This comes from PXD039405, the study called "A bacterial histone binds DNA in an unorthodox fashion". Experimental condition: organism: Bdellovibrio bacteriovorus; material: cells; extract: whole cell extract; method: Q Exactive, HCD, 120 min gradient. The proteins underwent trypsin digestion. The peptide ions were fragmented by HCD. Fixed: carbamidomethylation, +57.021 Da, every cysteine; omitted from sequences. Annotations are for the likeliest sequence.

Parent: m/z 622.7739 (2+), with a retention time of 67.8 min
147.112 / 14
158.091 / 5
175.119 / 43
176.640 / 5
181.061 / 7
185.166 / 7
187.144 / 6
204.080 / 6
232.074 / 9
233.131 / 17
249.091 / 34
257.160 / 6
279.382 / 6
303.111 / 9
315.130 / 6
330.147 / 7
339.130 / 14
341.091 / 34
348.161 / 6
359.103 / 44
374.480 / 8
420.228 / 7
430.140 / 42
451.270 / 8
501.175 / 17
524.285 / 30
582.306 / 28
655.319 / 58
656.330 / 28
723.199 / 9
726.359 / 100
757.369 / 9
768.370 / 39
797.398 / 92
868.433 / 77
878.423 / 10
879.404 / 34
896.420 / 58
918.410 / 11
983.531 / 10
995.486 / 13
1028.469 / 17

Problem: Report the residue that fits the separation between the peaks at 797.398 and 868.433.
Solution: Measured gap 71.035 versus residue mass 71.037: a match to alanine (A).

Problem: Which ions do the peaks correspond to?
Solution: y1 = 175.12, y4 = 524.29, y5 = 655.32, y6 = 726.36, y7 = 797.40, y8 = 868.43, y9 = 1028.47, y1-17 = 158.09, y2-17 = 257.16, y3-17 = 420.23, b3-18 = 359.10, b4-18 = 430.14, b5-18 = 501.18, int. CA-28 = 204.08, int. CA = 232.07, int. CAA = 303.11

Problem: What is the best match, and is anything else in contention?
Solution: {"ESCAAAMSYVR": "high"}

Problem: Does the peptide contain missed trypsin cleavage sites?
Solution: Zero missed sites.

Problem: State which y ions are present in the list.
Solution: y1, y4, y5, y6, y7, y8 and y9.

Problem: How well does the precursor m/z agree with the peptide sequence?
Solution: The deviation from the calculated m/z of 622.7735 is +0.6 ppm.